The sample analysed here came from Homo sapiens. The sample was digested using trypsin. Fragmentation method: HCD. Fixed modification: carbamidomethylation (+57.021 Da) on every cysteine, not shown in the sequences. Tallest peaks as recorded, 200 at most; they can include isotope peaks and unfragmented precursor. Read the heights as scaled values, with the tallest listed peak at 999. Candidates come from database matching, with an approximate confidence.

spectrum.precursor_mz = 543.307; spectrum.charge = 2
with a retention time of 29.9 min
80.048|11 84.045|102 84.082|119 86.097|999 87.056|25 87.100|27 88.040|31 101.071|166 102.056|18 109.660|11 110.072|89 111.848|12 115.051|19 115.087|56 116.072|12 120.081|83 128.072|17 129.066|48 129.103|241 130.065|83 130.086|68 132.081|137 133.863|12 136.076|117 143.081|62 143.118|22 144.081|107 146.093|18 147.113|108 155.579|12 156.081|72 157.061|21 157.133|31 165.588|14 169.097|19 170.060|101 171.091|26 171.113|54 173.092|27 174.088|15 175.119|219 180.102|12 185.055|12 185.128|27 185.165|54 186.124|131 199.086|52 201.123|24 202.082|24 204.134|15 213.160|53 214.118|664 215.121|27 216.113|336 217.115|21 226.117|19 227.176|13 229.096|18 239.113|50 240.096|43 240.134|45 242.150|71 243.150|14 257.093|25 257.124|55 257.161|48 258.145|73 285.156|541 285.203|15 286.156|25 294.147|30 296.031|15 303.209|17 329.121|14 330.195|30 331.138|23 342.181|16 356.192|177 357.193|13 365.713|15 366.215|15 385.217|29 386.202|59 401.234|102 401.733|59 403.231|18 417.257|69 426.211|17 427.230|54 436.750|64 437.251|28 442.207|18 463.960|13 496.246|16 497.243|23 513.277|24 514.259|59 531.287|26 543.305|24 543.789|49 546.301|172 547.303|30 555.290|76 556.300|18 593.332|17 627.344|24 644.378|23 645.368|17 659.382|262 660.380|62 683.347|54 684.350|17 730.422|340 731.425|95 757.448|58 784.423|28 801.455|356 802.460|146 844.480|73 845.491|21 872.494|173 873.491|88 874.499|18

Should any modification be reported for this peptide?
Yes, the peptide is modified: carbamylation on the N-terminus.

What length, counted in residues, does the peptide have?
A total of 10 residues.

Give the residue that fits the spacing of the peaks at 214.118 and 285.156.
Gap of 71.038 observed, consistent with residue mass 71.037 for alanine (A).

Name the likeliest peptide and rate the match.
[+43.0058]-GLAAALENKR (high)

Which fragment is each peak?
84.045 = Imm-E-H2O; 84.082 = Imm-K-NH3; 86.097 = Imm-L/I; 87.056 = Imm-N; 87.100 = Imm-L/I iso1; 102.056 = Imm-E; 115.087 = AA-CO internal; 143.081 = AA internal; 157.133 = LA-CO internal; 175.119 = y(1); 185.128 = LA internal; 186.124 = a(2); 214.118 = b(2); 215.121 = b(2) iso1; 257.161 = a(3); 285.156 = b(3); 285.203 = y(2)-H2O; 286.156 = b(3) iso1; 330.195 = y(5)²⁺; 356.192 = b(4); 357.193 = b(4) iso1; 365.713 = y(6)²⁺; 401.234 = y(7)²⁺; 401.733 = y(7)²⁺ iso1; 417.257 = y(3); 427.230 = b(5); 436.750 = y(8)²⁺; 437.251 = y(8)²⁺ iso1; 543.305 = p²⁺; 546.301 = y(4); 547.303 = y(4) iso1; 659.382 = y(5); 660.380 = y(5) iso1; 730.422 = y(6); 731.425 = y(6) iso1; 801.455 = y(7); 802.460 = y(7) iso1; 872.494 = y(8); 873.491 = y(8) iso1; 874.499 = y(8) iso2